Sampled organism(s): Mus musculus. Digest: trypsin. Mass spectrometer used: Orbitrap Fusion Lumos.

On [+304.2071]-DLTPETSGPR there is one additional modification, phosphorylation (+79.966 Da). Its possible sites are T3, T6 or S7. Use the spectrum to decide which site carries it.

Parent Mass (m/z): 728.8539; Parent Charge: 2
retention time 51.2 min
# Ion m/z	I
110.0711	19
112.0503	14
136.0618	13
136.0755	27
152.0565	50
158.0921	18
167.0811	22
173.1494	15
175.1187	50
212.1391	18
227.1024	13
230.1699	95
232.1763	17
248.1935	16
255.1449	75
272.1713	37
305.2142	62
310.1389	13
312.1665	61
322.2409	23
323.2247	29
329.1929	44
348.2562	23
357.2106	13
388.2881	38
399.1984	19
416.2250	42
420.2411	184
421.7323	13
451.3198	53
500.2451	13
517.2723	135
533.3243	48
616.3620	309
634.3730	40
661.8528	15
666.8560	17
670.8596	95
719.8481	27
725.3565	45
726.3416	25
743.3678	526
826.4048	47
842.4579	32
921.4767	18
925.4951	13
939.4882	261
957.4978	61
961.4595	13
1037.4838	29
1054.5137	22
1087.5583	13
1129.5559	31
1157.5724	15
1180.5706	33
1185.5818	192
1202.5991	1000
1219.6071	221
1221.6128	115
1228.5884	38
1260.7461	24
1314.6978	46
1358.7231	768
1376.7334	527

Evidence: y5 at 517.2723 and y7 at 743.3678. Fits T3. Does not fit T6. Looking at y4 at 416.2250, y5 at 517.2723 and y7 at 743.3678, the match is with T3, not with S7. Answer: T3 ([+304.2071]-DLT[+79.9663]PETSGPR).

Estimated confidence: high
Matched peaks:
158.09 y1-17
175.12 y1
255.14 y2-17
272.17 y2
305.21 whole tag
312.17 y3-17
329.19 y3
399.20 y4-17
416.23 y4
420.24 b1
500.25 y5-17
517.27 y5
533.32 b2
616.36 b3-98
719.85 prec-18(2+)
725.36 y7-18
726.34 y7-17
743.37 y7
826.40 y8-98
842.46 b5-98
939.49 y9-98
1087.56 b8-98